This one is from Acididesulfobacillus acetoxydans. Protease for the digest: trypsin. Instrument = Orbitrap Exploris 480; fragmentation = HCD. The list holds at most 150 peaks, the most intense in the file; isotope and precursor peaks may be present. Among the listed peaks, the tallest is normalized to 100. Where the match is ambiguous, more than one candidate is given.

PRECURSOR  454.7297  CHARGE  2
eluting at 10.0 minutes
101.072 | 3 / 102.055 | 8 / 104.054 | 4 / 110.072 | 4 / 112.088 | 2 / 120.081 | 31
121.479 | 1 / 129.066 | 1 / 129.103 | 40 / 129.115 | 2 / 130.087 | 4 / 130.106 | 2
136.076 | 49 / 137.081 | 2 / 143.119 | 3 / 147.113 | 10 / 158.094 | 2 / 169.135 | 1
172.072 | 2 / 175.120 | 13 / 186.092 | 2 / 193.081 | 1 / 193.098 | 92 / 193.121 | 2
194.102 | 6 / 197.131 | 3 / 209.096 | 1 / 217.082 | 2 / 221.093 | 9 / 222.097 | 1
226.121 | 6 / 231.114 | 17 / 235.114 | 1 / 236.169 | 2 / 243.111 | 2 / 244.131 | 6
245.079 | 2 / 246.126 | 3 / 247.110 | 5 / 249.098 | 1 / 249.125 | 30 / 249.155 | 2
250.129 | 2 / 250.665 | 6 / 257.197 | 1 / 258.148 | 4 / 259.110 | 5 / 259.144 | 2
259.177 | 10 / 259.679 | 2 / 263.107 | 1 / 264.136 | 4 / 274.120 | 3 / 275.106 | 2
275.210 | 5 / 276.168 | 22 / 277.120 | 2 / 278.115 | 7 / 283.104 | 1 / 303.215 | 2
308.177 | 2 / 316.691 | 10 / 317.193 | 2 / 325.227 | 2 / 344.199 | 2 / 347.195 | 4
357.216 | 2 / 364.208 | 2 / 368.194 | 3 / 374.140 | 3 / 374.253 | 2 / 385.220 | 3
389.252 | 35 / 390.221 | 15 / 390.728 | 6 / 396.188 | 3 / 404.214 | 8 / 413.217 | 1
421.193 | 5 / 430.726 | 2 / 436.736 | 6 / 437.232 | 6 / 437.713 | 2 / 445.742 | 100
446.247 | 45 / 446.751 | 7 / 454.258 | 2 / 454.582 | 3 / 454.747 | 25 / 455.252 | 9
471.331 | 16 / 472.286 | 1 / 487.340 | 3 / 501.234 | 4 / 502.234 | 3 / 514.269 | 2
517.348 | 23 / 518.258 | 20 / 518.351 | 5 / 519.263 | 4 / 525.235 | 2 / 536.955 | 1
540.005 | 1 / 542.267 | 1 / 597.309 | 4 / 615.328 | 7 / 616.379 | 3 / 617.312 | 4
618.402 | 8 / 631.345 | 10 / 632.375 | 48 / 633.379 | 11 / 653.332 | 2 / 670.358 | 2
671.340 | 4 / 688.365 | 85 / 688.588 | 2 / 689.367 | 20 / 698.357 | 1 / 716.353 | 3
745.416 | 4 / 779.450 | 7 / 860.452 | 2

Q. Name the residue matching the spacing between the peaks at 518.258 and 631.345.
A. Observed 113.087, residue mass 113.084, matched to leucine or isoleucine (L/I).

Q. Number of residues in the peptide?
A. 9 residues.

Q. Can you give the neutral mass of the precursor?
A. Multiplying (m/z − 1.00728) by 2 gives a neutral mass of 907.445 Da.

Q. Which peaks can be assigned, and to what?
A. E immonium 102.055 | y1-H2O 129.103 | y1-NH3 130.087 | y1-H2O isotope 130.106 | Y immonium 136.076 | Y immonium isotope 137.081 | y1 147.113 | a2 193.098 | a2 isotope 194.102 | b2 221.093 | b2 isotope 222.097 | int(NGA) 243.111 | y2-H2O 258.148 | b3 278.115 | y3 347.195 | y4 404.214 | y5-NH3 501.234 | y5 518.258 | y5 isotope 519.263 | y6 631.345 | y7-H2O 670.358 | y7-NH3 671.340 | y7 688.365 | y7 isotope 689.367

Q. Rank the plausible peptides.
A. GYGLNGAEK
Certainty: secure
Alternatives: none

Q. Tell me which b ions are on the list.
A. b2 and b3.